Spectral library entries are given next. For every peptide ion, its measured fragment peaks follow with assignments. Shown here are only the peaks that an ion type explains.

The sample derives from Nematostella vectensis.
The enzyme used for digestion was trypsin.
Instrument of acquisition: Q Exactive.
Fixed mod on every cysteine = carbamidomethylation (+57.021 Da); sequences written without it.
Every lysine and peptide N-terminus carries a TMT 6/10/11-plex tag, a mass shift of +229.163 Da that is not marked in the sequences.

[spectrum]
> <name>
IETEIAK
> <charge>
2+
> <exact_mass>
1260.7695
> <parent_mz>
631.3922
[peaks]
(102.0544, 5) "immonium E", (230.1693, 100) "intact tag", (315.2579, 24) "a1", (343.2527, 26) "b1", (360.1389, 2) "internal ETE", (376.2742, 35) "y1", (444.3004, 6) "a2", (447.3111, 29) "y2", (472.2952, 26) "b2", (545.3463, 3) "a3",
(560.3943, 18) "y3", (573.3419, 9) "b3", (622.3851, 9) "prec-H2O++", (674.3885, 7) "a4", (684.3726, 3) "b4-H2O", (689.4366, 10) "y4", (702.3837, 38) "b4", (787.4729, 4) "a5", (790.4834, 22) "y5", (815.4671, 23) "b5",
(886.5048, 14) "b6", (901.5162, 5) "y6-H2O", (919.5255, 29) "y6"
Match confidence: near certain, 99%